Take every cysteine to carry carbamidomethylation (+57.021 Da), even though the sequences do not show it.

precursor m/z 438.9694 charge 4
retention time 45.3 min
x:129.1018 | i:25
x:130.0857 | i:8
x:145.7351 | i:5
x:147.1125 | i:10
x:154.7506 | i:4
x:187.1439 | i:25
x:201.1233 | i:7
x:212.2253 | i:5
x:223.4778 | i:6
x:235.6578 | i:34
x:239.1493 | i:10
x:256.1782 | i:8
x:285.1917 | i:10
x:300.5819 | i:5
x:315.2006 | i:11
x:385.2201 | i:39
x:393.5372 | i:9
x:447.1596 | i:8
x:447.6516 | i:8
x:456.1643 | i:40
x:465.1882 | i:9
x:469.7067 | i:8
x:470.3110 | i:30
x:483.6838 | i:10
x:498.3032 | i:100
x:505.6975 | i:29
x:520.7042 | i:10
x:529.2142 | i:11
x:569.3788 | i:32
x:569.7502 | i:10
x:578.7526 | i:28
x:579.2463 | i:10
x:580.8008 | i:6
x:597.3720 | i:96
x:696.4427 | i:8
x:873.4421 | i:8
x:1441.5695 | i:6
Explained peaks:
mz,ion
147.1125,y1
465.1882,y9²⁺
529.2142,y10²⁺
578.7526,y11²⁺
256.1782,b2
385.2201,b3
498.3032,b4
597.3720,b5
696.4427,b6
129.1018,y1-H2O
130.0857,y1-NH3
520.7042,y10-NH3²⁺
569.7502,y11-H2O²⁺
239.1493,b2-NH3
470.3110,a4
569.3788,a5
Best candidate: VRELVVQAGNTGTQDK plus a calcium ion in place of two protons (+37.947 Da), site not determined
Confidence in the match: 0.40

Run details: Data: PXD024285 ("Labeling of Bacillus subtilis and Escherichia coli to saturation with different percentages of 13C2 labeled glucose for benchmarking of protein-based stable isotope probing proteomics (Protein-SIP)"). Species listed for the study: Escherichia coli and Bacillus subtilis subsp. subtilis 6051-HGW. Cell pellets lysed in SDS/DTT buffer at 95 °C, FASP tryptic digestion; 400-800 ng peptides on C18 precolumn and 50 cm PepMap C18 column, 140 min gradient, Q Exactive Plus, MS1 resolution 70,000, data-dependent MS/MS. Recorded for this sample: strain: ATCC 6051; material: cells; medium: Bacillus minimal medium with glucose; treatment: glucose-2-13C labeling; dose: 0% 13C2 glucose (natural abundance). Proteolysis: trypsin. Mass spectrometer: Q Exactive Plus. Fragmentation method: HCD.